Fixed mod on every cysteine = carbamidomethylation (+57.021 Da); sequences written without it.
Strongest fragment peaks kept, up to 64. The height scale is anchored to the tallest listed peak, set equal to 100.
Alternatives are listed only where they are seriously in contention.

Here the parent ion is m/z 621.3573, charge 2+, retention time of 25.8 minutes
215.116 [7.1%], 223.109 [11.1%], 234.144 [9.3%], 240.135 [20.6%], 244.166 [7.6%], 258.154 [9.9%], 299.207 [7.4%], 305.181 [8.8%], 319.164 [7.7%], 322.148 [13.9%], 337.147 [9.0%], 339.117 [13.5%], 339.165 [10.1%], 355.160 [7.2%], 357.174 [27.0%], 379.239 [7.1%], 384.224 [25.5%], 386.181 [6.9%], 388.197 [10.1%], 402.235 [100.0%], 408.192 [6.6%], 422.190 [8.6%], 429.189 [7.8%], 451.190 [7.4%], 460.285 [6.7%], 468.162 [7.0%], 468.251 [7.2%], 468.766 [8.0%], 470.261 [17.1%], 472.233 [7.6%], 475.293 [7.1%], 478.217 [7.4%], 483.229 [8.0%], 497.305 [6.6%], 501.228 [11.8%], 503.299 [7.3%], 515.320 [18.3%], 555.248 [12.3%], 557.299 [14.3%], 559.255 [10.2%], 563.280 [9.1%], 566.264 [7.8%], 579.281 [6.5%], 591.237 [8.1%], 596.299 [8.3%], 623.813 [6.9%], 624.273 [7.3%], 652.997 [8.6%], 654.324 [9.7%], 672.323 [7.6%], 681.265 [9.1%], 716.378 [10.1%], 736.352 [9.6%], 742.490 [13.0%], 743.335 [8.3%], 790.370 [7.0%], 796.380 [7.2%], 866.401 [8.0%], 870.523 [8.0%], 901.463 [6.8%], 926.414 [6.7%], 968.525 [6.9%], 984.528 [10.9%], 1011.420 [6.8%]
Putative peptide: EKNELILPASK - 99%
Precursor error: -2.1 ppm; Matched intensity: 39%; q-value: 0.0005; Protein: Protein RRC1 (RRC1, Q9C5J3); Organism: Arabidopsis thaliana
Ions assigned:
402.235,y4
357.174,internal NEL
384.224,y4-H2O
240.135,b2-H2O
515.320,y5
470.261,internal NELI
501.228,b4
339.165,internal NEL-H2O
234.144,y2
305.181,y3
596.299,b5-H2O
870.523,y8
355.160,b3-NH3
497.305,y5-H2O

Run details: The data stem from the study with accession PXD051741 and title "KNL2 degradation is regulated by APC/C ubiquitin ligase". The origin of the sample is Arabidopsis thaliana. Sample conditions: extract: IgG bead affinity purification, in-gel tryptic digest. Proteolytic enzyme: trypsin. Mass spectrometer: maXis.